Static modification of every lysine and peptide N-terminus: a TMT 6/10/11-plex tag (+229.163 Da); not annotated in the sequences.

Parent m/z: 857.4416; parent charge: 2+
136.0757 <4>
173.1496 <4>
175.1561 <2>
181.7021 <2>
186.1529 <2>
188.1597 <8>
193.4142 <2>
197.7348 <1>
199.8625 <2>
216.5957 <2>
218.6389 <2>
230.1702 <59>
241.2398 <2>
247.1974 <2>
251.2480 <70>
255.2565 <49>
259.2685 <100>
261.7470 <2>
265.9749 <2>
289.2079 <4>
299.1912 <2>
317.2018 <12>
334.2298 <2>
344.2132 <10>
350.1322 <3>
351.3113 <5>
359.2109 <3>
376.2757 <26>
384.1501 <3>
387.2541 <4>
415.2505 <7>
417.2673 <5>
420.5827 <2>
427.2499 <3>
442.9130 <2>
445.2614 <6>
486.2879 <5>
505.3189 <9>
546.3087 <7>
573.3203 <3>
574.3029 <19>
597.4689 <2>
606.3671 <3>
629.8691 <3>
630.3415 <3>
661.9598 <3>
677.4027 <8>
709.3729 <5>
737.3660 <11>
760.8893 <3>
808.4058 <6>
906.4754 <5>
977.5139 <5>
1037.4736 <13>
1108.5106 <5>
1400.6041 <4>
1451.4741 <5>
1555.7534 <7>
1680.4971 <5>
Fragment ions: {"376.2757": "y1", "505.3189": "y2", "606.3671": "y3", "677.4027": "y4", "906.4754": "y6", "977.5139": "y7", "317.2018": "b1", "445.2614": "b2", "574.3029": "b3", "737.3660": "b4", "808.4058": "b5", "1037.4736": "b7", "1108.5106": "b8", "427.2499": "b2-H2O", "289.2079": "a1", "417.2673": "a2", "546.3087": "a3", "709.3729": "a4", "136.0757": "immonium Y", "230.1702": "tag ion"}
Candidates, best first:
- SQEYANDATEK, 99%
Modified residues: only the fixed ones
Chemical formula: C67[13C]8H118N16[15N]2O27
Monoisotopic mass: 1712.8623 Da
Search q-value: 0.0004
Protein match: Uncharacterized protein (KIW84_040763, A0A9D5AKI1)
Residues: 213-223
Species: Pisum sativum

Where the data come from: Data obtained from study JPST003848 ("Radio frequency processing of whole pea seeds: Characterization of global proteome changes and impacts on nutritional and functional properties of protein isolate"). Sample from Lathyrus oleraceus subsp. oleraceus. Sample details: material: seed protein isolate. The digestion used trypsin. Which instrument? Q Exactive.